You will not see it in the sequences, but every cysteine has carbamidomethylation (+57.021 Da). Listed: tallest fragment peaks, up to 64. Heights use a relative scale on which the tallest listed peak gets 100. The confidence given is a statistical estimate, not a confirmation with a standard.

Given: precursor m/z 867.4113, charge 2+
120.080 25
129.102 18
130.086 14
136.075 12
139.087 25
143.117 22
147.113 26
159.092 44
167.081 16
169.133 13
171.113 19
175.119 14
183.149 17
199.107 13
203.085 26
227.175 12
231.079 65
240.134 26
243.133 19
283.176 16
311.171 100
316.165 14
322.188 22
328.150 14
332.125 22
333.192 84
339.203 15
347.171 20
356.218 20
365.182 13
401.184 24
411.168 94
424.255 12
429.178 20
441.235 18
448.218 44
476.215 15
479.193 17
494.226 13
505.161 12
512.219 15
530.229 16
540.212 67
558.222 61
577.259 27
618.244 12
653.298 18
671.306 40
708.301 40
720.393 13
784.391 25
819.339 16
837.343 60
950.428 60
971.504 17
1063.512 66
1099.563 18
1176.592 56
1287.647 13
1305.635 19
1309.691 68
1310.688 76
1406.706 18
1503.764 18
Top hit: [+42.0106]-MGPTELLIEMEDWK
Reliability: 0.99
Competing matches: none in contention
Molecular formula: C77H120N16O25S2; Error: +1.6 ppm; Bonds covered: 11 of 13; Species: Homo sapiens; Observed mass: 1732.808 Da; Residues whose order the peaks leave open: M1-G2, P3-T4
Fragment matches:
129.102 → y1-18
130.086 → y1-17
147.113 → y1
159.092 → imm(W)
171.113 → int(PT-28)
199.107 → int(PT)
203.085 → a2
227.175 → int(LL)
231.079 → b2
243.133 → int(EL)
316.165 → y2-17
328.150 → int(PTE)
333.192 → y2
356.218 → int(ELL)
401.184 → a4
411.168 → b4-18
429.178 → b4
441.235 → int(PTEL)
448.218 → y3
505.161 → int(EMED)
530.229 → a5
540.212 → b5-18
558.222 → b5
577.259 → y4
653.298 → b6-18
671.306 → b6
708.301 → y5
784.391 → b7
819.339 → y6-18
837.343 → y6
950.428 → y7
1063.512 → y8
1176.592 → y9
1305.635 → y10

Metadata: Derived from Homo sapiens. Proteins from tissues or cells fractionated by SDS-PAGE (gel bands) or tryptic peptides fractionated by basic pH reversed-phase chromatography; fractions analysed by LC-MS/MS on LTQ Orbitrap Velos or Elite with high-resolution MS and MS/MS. Recorded for this sample: clinical group: histologically normal; time: adult; material: urinary bladder; extract: SDS-PAGE gel protein fractionation; method: gel fractionation, LTQ Orbitrap Elite; fraction: 13. The proteins had been digested by trypsin. Fragmentation by HCD.